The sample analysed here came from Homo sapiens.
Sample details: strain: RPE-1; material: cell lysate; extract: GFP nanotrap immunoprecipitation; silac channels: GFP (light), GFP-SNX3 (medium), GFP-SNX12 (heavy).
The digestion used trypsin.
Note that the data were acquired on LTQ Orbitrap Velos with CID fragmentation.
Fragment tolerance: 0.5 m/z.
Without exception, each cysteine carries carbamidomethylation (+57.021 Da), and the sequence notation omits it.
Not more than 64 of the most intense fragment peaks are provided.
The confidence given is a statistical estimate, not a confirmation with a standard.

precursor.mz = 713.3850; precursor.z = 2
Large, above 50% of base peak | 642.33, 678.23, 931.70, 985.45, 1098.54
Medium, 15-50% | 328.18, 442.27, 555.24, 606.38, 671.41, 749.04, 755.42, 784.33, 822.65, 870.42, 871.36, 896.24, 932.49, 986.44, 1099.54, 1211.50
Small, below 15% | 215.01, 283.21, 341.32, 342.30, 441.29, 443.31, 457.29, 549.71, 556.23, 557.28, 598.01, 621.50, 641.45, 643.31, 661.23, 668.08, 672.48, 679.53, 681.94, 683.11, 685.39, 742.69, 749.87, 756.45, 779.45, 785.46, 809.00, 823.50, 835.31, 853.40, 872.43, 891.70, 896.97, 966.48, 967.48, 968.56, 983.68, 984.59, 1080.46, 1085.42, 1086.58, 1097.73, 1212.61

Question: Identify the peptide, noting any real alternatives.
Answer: DVILDDLSLTGEK[Label:13C(6)15N(2)]
Confidence: 99%

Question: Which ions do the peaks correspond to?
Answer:
y3: 341.32
y4: 442.27
y5: 555.24
y6: 642.33
y7: 755.42
y8: 870.42
y9: 985.45
y10: 1098.54
y10²⁺: 549.71
y11: 1211.50
y11²⁺: 606.38
b2: 215.01
b3: 328.18
b4: 441.29
b5: 556.23
b6: 671.41
b7: 784.33
b9: 984.59
b10: 1085.42
y9-H2O: 967.48
y10-H2O: 1080.46
b9-H2O: 966.48
y4 M+1: 443.31
y6 M+1: 643.31
b6 M+1: 672.48
b7 M+1: 785.46
y9-H2O M+1: 968.56
y9 M+1: 986.44
b10 M+1: 1086.58
y10 M+1: 1099.54
y11 M+1: 1212.61

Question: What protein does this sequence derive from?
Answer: Dysferlin (DYSF, O75923), residues 1822 to 1834.

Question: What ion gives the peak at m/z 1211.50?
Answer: The ion y11 gives the peak at m/z 1211.50; it corresponds to the last 11 residues (ILDDLSLTGEK), charge 1+.